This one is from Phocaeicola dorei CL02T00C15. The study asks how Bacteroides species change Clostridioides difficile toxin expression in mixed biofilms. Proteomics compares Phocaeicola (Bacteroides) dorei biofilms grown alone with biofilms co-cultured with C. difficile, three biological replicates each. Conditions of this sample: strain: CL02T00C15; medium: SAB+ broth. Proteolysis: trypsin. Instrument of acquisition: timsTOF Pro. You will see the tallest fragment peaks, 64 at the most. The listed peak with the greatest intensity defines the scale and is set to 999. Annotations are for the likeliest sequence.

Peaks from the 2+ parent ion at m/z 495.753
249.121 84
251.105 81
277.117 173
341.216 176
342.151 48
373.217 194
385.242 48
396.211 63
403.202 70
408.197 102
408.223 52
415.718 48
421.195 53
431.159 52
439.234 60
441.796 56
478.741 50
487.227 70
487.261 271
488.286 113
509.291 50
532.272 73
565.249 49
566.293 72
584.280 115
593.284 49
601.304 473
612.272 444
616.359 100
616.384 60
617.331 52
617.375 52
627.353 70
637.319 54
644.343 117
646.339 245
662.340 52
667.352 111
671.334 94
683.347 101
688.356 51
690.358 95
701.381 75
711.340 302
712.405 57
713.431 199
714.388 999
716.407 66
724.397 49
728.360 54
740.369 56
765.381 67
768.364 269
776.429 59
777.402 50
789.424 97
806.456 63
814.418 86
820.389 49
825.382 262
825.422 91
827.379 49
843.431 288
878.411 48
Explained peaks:
ion	m/z
y3+	373.217
y4+	487.261
y5+	601.304
y6+	714.388
y7+	843.431
b2+	277.117
y5-NH3+	584.280
y7-H2O+	825.422
a2+	249.121
Top candidate: FELNNPTR (very high)
Mods: none
Molecular formula: C43H67N13O14
Calculated mass: 989.4930 Da
Bond coverage: 5 of 7
Residues the ladder does not order: P6-R8